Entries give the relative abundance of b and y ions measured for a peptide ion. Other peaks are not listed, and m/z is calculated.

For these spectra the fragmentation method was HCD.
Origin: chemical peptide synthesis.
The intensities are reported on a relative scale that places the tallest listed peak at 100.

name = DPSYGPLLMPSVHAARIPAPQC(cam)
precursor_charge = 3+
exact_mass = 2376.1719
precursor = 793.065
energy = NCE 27
  peak_mz abundance       Ion
-----------------------------
  179.048        38        y1
  213.087        26        b2
  300.119        53        b3
  404.160        44        y3
  421.221         2      y7++
  463.182        10        b4
  475.197         2        y4
  520.204        38        b5
  560.788        11     y10++
  572.250        20        y5
  685.334         7        y6
  702.364        48     y13++
  767.885        31     y14++
  768.879        11     b15++
  824.427        18     y15++
  841.435         6        y7
  843.425         9        b8
  880.969         6     y16++
  903.472         4     b17++
  912.472        15        y8
  929.495        56     y17++
  958.006       100     y18++
  974.465         8        b9
  983.509        16        y9
  987.517         6     b19++
 1039.537        18     y19++
 1083.053        16     y20++
 1120.568        18       y10
 1131.580         6     y21++
 1403.721        48       y13
 1534.762         6       y14

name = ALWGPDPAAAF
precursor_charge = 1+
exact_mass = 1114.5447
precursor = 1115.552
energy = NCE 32
  peak_mz abundance       Ion
-----------------------------
  166.086         7        y1
  185.128         5        b2
  237.123         4        y2
  308.160         7        y3
  371.208         8        b3
  379.198         3        y4
  428.229        29        b4
  476.250       100        y5
  525.282         4        b5
  591.277         2        y6
  640.309         6        b6
  688.330        16        y7
  737.362         4        b7
  745.352        16        y8
  808.399        11        b8
  879.436        10        b9
  931.431        10        y9
  950.473         4       b10

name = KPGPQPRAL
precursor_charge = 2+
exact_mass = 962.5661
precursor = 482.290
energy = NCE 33
  peak_mz abundance       Ion
-----------------------------
  132.102         1        y1
  203.139         1        y2
  226.155        15        b2
  283.176         3        b3
  341.206        17      y6++
  369.716         3      y7++
  381.224         2      b7++
  416.743         2      b8++
  418.243        67      y8++
  456.293        18        y4
  508.288         2        b5
  584.352         4        y5
  681.404        23        y6
  738.426        68        y7
  835.478       100        y8

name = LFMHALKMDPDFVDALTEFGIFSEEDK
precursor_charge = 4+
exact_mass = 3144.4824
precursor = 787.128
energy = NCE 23
  peak_mz abundance       Ion
-----------------------------
  147.113         6        y1
  261.160         8        b2
  262.140        10        y2
  377.666         7      y6++
  391.182         7        y3
  434.208         6      y7++
  520.225        16        y4
  529.259         3        b4
  536.253        20      y9++
  544.275         4      b9++
  554.267         3    b14+++
  577.946         5    b15+++
  600.296         5        b5
  600.775         3     y10++
  607.257        46        y5
  615.641         2    b16+++
  649.323        17    b17+++
  650.315         8     b11++
  651.298         9     y11++
  692.337         4    b18+++
  713.380         9        b6
  723.849         5     b12++
  741.360         5    b19+++
  754.325       100        y6
  760.367        19    b20+++
  773.383        12     b13++
  830.897        16     b14++
  866.415        45     b15++
  867.409        51        y7
  922.957        29     b16++
  924.431        86        y8
  973.481        15     b17++
 1029.981        15     y18++
 1038.002        34     b18++
 1071.499        35        y9
 1087.543         5        b9
 1111.537         5     b19++
 1140.047        24     b20++
 1196.589         6     b21++
 1200.542        12       y10
 1301.590         7       y11

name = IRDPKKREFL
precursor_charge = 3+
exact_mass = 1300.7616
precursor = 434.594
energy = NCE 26
  peak_mz abundance       Ion
-----------------------------
  132.102         1        y1
  270.192         1        b2
  279.170         1        y2
  305.687         1      b5++
  346.708         1      y5++
  369.735         1      b6++
  385.219        58        b3
  410.756         2      y6++
  459.282       100      y7++
  482.272         1        b4
  512.307         1      b8++
  564.314         1        y4
  585.841         1      b9++
  594.846         1      y9++
  610.367         1        b5
  692.409         6        y5
  820.504         3        y6

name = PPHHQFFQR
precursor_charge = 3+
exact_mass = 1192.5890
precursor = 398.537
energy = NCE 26
  peak_mz abundance       Ion
-----------------------------
  175.119        12        y1
  195.113         3        b2
  225.627         2      y3++
  235.119        59      b4++
  299.148        24      b5++
  303.178        13        y2
  332.172        10        b3
  363.190         2      y5++
  372.682         4      b6++
  431.720        43      y6++
  450.246        34        y3
  469.231        27        b4
  500.249        51      y7++
  510.246         1      b8++
  548.775       100      y8++
  597.314        57        y4
  725.373        45        y5
  862.432        60        y6
  999.491         4        y7

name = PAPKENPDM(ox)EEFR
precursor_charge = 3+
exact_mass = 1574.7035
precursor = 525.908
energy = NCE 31
  peak_mz abundance       Ion
-----------------------------
  169.097        48        b2
  175.119        23        y1
  226.119        37      y3++
  322.187        13        y2
  425.209         9      b8++
  470.197        19      y7++
  580.273        14        y4
  637.330         8        b6
  655.788         6     y10++
  704.314       100     y11++
  727.308        15        y5
  739.833        23     y12++
  939.388        12        y7
 1182.473         5        y9

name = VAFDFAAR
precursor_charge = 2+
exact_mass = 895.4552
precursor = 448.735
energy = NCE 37
  peak_mz abundance       Ion
-----------------------------
  171.113        28        b2
  175.119        34        y1
  232.634         1      y4++
  246.156         7        y2
  290.148         3      y5++
  317.193        14        y3
  363.682         1      y6++
  433.208         1        b4
  464.262       100        y4
  579.289        44        y5
  726.357        41        y6
  797.394        27        y7

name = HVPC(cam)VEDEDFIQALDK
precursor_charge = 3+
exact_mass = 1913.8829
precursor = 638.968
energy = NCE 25
  peak_mz abundance       Ion
-----------------------------
  147.113        23        y1
  237.135        28        b2
  247.613        14      b4++
  262.140        46        y2
  297.147        13      b5++
  344.205        15      y6++
  361.668        12      b6++
  375.224        20        y3
  417.740        12      y7++
  419.182         5      b7++
  446.261        51        y4
  483.703         4      b8++
  494.218        64        b4
  539.774         4      y9++
  541.216        10      b9++
  574.320        96        y5
  593.286        76        b5
  614.751         9     b10++
  671.293        11     b11++
  687.404       100        y6
  722.329        42        b6
  735.322         7     b12++
  770.840         5     b13++
  827.383         3     b14++
  834.472        57        y7
  837.356        33        b7
  839.885         6     y14++
  949.499        53        y8
  966.399         9        b8
 1078.542        14        y9
 1081.426        57        b9
 1193.568        35       y10
 1228.494        36       b10
 1322.611         9       y11
 1341.578         9       b11